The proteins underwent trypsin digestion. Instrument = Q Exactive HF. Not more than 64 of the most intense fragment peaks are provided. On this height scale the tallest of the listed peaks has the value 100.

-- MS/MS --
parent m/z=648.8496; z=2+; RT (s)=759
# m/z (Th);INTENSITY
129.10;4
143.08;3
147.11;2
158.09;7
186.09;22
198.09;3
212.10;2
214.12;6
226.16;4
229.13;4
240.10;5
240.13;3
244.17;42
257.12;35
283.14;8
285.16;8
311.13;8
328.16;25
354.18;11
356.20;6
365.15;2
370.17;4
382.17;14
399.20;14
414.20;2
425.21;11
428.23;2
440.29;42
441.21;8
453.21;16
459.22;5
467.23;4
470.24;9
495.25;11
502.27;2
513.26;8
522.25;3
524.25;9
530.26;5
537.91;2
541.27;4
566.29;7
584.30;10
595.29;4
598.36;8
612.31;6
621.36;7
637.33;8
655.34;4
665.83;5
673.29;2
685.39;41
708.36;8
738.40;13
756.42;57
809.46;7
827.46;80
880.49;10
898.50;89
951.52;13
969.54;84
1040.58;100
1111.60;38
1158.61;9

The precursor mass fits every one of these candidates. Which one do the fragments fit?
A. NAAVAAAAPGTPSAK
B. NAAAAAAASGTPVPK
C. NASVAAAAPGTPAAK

B (NAAAAAAASGTPVPK). b and y ions matched in the spectrum: 6 for A, 17 for B and 3 for C.

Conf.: 99%
What each peak is: 129.10: y1-H2O | 143.08: int(AA) | 147.11: y1 | 158.09: a2 | 186.09: b2 | 214.12: int(AAA) | 226.16: y2-H2O | 229.13: a3 | 240.10: b3-NH3 | 244.17: y2 | 257.12: b3 | 285.16: int(AAAA) | 311.13: b4-NH3 | 328.16: b4 | 382.17: b5-NH3 | 399.20: b5 | 440.29: y4 | 453.21: b6-NH3 | 470.24: b6 | 524.25: b7-NH3 | 595.29: b8-NH3 | 598.36: y6 | 612.31: b8 | 685.39: y7 | 756.42: y8 | 809.46: y9-H2O | 827.46: y9 | 880.49: y10-H2O | 898.50: y10 | 951.52: y11-H2O | 969.54: y11 | 1040.58: y12 | 1111.60: y13